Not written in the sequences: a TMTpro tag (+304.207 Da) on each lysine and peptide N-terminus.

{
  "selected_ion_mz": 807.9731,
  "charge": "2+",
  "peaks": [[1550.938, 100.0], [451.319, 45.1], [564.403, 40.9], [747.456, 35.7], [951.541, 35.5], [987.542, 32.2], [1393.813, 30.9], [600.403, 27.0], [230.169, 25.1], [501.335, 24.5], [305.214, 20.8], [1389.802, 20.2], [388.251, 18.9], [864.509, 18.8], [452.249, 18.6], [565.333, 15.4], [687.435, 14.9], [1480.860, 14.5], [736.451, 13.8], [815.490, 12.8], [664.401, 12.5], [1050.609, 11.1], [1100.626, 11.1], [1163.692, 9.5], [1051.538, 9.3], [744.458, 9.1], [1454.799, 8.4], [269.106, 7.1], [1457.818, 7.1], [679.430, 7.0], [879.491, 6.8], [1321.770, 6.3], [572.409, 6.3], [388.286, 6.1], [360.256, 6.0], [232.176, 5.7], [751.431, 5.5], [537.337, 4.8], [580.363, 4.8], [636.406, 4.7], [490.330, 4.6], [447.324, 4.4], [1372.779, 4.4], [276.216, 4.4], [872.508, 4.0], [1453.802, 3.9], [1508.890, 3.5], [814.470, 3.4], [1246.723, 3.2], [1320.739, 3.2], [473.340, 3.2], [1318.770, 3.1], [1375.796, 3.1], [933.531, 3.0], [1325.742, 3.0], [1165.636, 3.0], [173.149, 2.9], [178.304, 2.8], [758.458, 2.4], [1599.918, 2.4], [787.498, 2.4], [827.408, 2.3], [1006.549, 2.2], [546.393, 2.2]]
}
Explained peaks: {"451.319": "y1 +K", "564.403": "y2 +I", "679.430": "y3 +D", "736.451": "y4 +G", "864.509": "y6 +GA", "951.541": "y7 +S", "1050.609": "y8 +V", "1163.692": "y9 +L", "452.249": "b1 +M[Oxidation]", "565.333": "b2 +L", "664.401": "b3 +V", "751.431": "b4 +S", "879.491": "b6 +GA", "1051.538": "b8 +GD", "546.393": "y2-H2O", "933.531": "y7-H2O", "501.335": "b2-CH4SO", "600.403": "b3-CH4SO", "687.435": "b4-CH4SO", "744.458": "b5-CH4SO", "815.490": "b6-CH4SO", "987.542": "b8-CH4SO", "1100.626": "b9-CH4SO", "537.337": "a2", "636.406": "a3", "305.214": "intact tag"}
Assignment: M[Oxidation]LVSGAGDIK
Match confidence: 99%
Calculated mass: 1613.9308 Da | Precursor mass error: +0.5 ppm | Share of listed intensity explained: 53% | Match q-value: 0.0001

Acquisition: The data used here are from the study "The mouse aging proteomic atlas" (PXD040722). Sample from Mus musculus. Sample conditions: strain: C57BL/6J; genotype: wild type; mixed in run: ages 6, 15, 24 and 30 months. The proteins were cleaved with trypsin. Tandem mass spectra were obtained on Orbitrap Fusion Lumos.